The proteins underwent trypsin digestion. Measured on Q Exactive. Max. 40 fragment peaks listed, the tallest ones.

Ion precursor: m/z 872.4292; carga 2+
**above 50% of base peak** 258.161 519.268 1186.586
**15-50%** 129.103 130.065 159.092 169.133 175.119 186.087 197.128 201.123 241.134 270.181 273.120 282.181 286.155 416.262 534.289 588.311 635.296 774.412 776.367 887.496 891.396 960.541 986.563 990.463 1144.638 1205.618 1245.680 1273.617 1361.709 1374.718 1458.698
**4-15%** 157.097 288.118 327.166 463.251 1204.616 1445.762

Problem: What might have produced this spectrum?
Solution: {"WVGQSPVVDAADGTWR": "99%"}

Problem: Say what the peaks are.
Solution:
| m/z | ion |
|---|---|
| 129.103 | int VG-CO |
| 157.097 | int VG |
| 159.092 | imm W |
| 169.133 | int PV-CO |
| 175.119 | y1 |
| 186.087 | int GQ |
| 197.128 | int PV |
| 258.161 | a2 |
| 273.120 | int GQS |
| 286.155 | b2 |
| 519.268 | y4 |
| 776.367 | y7 |
| 891.396 | y8 |
| 990.463 | y9 |
| 1186.586 | y11 |
| 1273.617 | y12 |
| 1458.698 | y14 |
Another precursor seems to contribute: VTVAETGTVLSVGDGIAR [z=2] - b2 201.123, y4 416.262, y6 588.311, y8 774.412, y9 887.496, y10 986.563, y12 1144.638, y13 1245.680, y14 1374.718, y15 1445.762